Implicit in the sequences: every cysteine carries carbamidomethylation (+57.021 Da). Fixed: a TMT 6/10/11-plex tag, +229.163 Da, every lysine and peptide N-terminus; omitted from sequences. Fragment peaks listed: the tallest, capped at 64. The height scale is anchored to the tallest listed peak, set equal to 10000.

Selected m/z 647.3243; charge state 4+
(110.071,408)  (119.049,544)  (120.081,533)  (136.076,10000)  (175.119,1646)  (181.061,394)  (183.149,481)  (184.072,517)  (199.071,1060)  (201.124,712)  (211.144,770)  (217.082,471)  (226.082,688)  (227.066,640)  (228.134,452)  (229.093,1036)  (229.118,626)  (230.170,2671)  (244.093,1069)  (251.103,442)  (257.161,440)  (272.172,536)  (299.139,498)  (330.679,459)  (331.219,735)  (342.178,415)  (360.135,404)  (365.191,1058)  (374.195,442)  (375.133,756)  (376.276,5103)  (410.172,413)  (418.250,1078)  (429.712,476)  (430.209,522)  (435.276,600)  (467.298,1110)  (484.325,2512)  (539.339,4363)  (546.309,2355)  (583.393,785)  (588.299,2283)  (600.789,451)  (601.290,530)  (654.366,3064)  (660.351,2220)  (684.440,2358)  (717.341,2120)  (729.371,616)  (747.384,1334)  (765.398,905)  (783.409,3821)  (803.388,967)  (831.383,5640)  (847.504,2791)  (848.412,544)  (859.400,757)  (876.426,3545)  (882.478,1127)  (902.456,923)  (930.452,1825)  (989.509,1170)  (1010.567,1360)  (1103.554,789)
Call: TSQNSELNNMQDLVEDYK
Certainty: 0.99
Next best: none
Modifications: only the fixed ones; Calculated mass: 2585.2685 Da; Precursor error: -0.2 ppm; Protein's organism: Homo sapiens
Matched peaks: 376.276 -> y1, 539.339 -> y2, 654.366 -> y3, 783.409 -> y4, 882.478 -> y5, 331.219 -> b1, 418.250 -> b2, 546.309 -> b3, 660.351 -> b4, 747.384 -> b5, 876.426 -> b6, 989.509 -> b7, 1103.554 -> b8, 765.398 -> y4-H2O, 729.371 -> b5-H2O, 859.400 -> b6-NH3, 199.071 -> SE-H2O internal, 201.124 -> DL-CO internal, 217.082 -> SE internal, 228.134 -> LN internal, 229.093 -> NN internal, 229.118 -> DL internal, 244.093 -> QD internal, 342.178 -> LNN internal, 360.135 -> NNM internal, 375.133 -> MQD internal, 136.076 -> Y immonium, 230.170 -> cleaved tag

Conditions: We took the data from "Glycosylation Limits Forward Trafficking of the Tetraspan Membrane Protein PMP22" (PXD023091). The sample material stems from Homo sapiens. The sample: strain: HEK293; material: cell lysate; treatment: anti-myc co-immunoprecipitation (PMP22 bait); extract: anti-myc immunoprecipitate; method: TMT 6-plex, MudPIT LC-MS/MS. The peptides come from proteins digested with trypsin. Frag. method: HCD.